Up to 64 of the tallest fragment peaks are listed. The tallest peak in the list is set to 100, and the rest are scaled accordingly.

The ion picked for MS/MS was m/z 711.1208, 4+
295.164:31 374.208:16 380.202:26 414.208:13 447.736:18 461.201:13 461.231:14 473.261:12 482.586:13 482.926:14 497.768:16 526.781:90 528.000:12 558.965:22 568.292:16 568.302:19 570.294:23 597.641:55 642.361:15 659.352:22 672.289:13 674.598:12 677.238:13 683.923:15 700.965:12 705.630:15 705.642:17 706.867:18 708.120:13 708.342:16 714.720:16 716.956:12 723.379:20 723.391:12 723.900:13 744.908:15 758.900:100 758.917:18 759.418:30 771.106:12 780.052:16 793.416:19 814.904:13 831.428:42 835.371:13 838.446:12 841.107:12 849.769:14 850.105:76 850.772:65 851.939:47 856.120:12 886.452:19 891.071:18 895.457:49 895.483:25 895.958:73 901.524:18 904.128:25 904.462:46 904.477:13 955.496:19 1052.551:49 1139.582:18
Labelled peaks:
295.164 → y2 +YL
642.361 → y5 +HPI
955.496 → y8 +AQN
1052.551 → y9 +P
526.781 → y9 2+
1139.582 → y10 +S
570.294 → y10 2+
659.352 → b11 2+
723.379 → b12 2+ +Q
482.586 → b12 3+
758.900 → b13 2+ +A
851.939 → b14 2+ +W
568.302 → b14 3+
895.457 → b15 2+ +S
849.769 → b22 3+
904.128 → b23 3+ +Y
886.452 → b15-H2O 2+
706.867 → prec-NH3 4+
374.208 → internal PIY
895.958 → b15 2+ isotope
904.462 → b23 3+ isotope
Likeliest peptide: MKLKEIDRTAMQAWSPAQNHPIYL
Confidence: 90%
Runners-up: none in contention
Monoisotopic mass: 2840.4466 Da | Matched intensity: 46% | Backbone bonds with an ion: 9 of 23 | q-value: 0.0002 | Protein's organism: Mus musculus | Precursor neutral mass: 2840.454 Da | Order not shown by the fragments: M1-M11, A17-N19, H20-I22

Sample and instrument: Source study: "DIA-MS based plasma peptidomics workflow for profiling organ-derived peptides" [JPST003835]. The specimen is from Mus musculus. Conditions of this sample: material: pancreas; extract: endogenous peptide extract. Enzyme: none (no digestion step). Instrument: timsTOF HT.